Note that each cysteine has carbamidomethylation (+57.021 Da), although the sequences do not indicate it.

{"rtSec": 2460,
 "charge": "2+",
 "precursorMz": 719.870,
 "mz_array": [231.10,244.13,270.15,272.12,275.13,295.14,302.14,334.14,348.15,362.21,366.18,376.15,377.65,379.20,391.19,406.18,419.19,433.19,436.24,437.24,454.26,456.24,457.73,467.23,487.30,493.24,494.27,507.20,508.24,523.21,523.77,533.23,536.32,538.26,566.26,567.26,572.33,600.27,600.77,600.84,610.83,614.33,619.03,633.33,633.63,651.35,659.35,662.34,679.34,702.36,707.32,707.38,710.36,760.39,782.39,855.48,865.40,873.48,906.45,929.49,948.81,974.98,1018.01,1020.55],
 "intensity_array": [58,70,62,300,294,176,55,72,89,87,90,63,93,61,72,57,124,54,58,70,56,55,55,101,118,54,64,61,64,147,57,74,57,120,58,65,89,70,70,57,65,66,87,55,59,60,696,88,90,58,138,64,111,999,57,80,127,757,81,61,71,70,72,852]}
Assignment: AEAFFLTGDLGAAR
Estimated probability: 0.90
Modified residues: none
Share of listed intensity explained: 58%
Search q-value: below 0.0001
Protein match: Cyclase homology domain protein (CCNA_01481, A0A0H3C870)
Location: 159-172
Fragment annotation:
760.39: y8
1020.55: y10
873.48: y9
659.35: y7
272.12: b3
295.14: int. FF
419.19: b4
538.26: a5
487.30: y5
366.18: int. AFF
679.34: b6
362.21: int. FLT
855.48: y9-H2O
391.19: a4
244.13: a3
437.24: y9++
610.83: y12-H2O++
651.35: a6
566.26: b5

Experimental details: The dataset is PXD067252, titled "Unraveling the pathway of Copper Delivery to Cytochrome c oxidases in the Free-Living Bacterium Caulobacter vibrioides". Species sampled: Caulobacter vibrioides NA1000. Conditions of this sample: strain: NA1000; material: whole cells. The protein sample was treated with trypsin for digestion. Source instrument: timsTOF Pro.